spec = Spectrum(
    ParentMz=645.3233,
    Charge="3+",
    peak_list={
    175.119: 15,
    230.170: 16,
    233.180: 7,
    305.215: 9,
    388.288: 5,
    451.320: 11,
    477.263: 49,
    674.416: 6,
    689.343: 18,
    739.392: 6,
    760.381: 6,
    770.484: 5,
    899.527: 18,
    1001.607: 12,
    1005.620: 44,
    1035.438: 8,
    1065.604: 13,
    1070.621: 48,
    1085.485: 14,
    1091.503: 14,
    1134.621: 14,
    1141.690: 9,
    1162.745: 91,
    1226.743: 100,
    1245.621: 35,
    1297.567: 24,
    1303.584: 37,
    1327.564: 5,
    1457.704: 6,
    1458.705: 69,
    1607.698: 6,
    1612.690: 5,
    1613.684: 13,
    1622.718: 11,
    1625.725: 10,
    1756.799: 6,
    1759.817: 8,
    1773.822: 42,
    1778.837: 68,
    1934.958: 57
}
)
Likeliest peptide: (tmtpro)-GDPDAC(cam)DEYK(tmtpro)R, very strong
Elemental formula: C69[13C]14H130N18[15N]4O28S
Theoretical neutral mass: 1932.9497 Da
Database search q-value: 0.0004
Source protein: Ankyrin repeat domain-containing protein 1 (ANKRD1, A0A9F2MYA0)
Residues whose order the peaks leave open: G1-D2, P3-D4, C6-D7, Y9-K10
Matched peaks:
477.263	b2
1245.621	y7
899.527	y4
689.343	b4
175.119	y1
305.215	whole tag
1035.438	b7
760.381	b5
1457.704	y9
770.484	y3

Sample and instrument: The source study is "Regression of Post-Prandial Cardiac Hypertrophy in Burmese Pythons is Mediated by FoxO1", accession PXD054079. The sample originates from Python bivittatus. The protease here was trypsin. Mass spectrometer: Q Exactive HF-X. Processing: isotope clusters collapsed and converted to charge 1; other peaks left as measured.